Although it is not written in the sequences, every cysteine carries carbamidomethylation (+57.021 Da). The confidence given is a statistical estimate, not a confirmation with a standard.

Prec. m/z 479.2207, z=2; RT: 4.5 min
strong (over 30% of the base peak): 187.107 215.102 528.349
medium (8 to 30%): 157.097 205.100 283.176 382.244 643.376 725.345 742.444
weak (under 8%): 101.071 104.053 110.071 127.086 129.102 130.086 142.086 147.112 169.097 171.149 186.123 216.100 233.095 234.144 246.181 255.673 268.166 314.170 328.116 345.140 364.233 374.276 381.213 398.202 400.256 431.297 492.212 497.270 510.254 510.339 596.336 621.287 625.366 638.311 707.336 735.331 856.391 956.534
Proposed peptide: TMSQEFSK 0.99
Modifications: none | Chemical formula: C40H64N10O15S | Theoretical neutral mass: 956.4273 Da | Error: -0.5 ppm | Explained intensity: 19% | Bonds covered: 7 of 7 | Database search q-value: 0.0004 | Observed mass: 956.427 Da | Order taken from the database: none
Peak assignments: y1 +K (147.112), y2 +S (234.144), y3 +F (381.213), y4 +E (510.254), y5 +Q (638.311), y6 +S (725.345), y7 +M (856.391), b2 +TM (233.095), y1-H2O (129.102), y1-NH3 (130.086), y5-NH3 (621.287), y6-H2O (707.336), a2 (205.100), immonium Q (101.071), immonium M (104.053)

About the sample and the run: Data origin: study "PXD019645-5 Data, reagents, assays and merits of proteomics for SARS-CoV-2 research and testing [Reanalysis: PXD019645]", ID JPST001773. Cleavage enzyme: trypsin. The measurements were made on Orbitrap Fusion Lumos.